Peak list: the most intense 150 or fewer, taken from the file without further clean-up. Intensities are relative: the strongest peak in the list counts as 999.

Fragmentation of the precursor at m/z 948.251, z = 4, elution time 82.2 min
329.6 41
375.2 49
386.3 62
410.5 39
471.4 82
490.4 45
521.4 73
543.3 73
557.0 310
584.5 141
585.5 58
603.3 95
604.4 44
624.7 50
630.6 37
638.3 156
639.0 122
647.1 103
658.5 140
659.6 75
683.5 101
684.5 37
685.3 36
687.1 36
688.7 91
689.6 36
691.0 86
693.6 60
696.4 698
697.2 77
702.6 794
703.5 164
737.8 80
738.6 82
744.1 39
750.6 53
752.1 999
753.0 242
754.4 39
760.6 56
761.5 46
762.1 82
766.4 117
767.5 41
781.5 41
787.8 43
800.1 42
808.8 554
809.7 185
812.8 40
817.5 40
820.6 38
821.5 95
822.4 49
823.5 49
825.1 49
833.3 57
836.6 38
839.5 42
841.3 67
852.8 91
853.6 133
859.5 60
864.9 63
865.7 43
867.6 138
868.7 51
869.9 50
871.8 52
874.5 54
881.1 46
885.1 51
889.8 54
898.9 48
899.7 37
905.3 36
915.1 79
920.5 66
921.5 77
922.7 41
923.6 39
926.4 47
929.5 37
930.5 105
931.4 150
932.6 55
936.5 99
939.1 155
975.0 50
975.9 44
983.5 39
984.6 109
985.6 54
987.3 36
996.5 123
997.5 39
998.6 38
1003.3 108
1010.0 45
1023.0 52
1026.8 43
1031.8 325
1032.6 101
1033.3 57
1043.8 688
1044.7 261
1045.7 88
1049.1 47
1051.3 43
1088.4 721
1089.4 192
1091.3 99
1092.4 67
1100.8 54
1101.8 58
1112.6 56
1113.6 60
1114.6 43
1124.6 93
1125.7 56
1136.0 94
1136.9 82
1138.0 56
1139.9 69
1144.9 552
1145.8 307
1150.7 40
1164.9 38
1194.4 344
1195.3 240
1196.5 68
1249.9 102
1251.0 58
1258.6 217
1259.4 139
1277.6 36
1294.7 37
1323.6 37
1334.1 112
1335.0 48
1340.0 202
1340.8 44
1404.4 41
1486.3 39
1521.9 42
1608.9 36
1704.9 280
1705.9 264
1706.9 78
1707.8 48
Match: [TMT6plex]-YQHYYQYQVLIK[TMT6plex]PSPEGIQETYLDSLR, probability 0.99
PTMs: a TMT 6/10/11-plex tag on the N-terminus and a TMT 6/10/11-plex tag on K12
Theoretical neutral mass: 3788.9820 Da
Cleavages seen: 19 of 26
Order not fixed by the main ion series: Y1-Q2, P13-E16, G17-I18, S25-R27
Ions assigned: 375.2: y3+ +SLR, 490.4: y4+ +D, 603.3: y5+ +L, 766.4: y6+ +Y, 867.6: y7+ +T, 996.5: y8+ +E, 1124.6: y9+ +Q, 1294.7: y11+ +GI, 1704.9: y15+, 852.8: y15++, 1031.8: y16++ +K[TMT6plex], 1088.4: y17++ +I, 1144.9: y18++ +L, 1194.4: y19++ +V, 1340.0: y21++ +YQ, 936.5: y22+++ +Q, 521.4: b2+ +[TMT6plex]-YQ, 658.5: b3+ +H, 821.5: b4+ +Y, 984.6: b5+ +Y, 1112.6: b6+ +Q, 557.0: b6++, 638.3: b7++ +Y, 702.6: b8++ +Q, 808.8: b10++ +VL, 1043.8: b12++ +IK[TMT6plex], 1334.1: b18++, 1136.0: b14++ or y18-H2O++, 1258.6: b7-NH3+ or y20++, 604.4: y5+ M+1, 659.6: b3+ M+1, 767.5: y6+ M+1, 822.4: b4+ M+1, 868.7: y7+ M+1, 985.6: b5+ M+1, 997.5: y8+ M+1, 1125.7: y9+ M+1, 1705.9: y15+ M+1

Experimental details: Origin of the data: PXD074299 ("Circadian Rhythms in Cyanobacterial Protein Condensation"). The biological material was derived from Synechococcus elongatus PCC 7942 = FACHB-805. Conditions of this sample: strain: PCC 7942; time: dawn; extract: soluble supernatant fraction. Enzyme used for proteolysis: trypsin. The peptide ions were fragmented by CID; the mass spectrometer was Orbitrap Fusion Lumos. The fragment scans are low resolution (about ±0.5 m/z).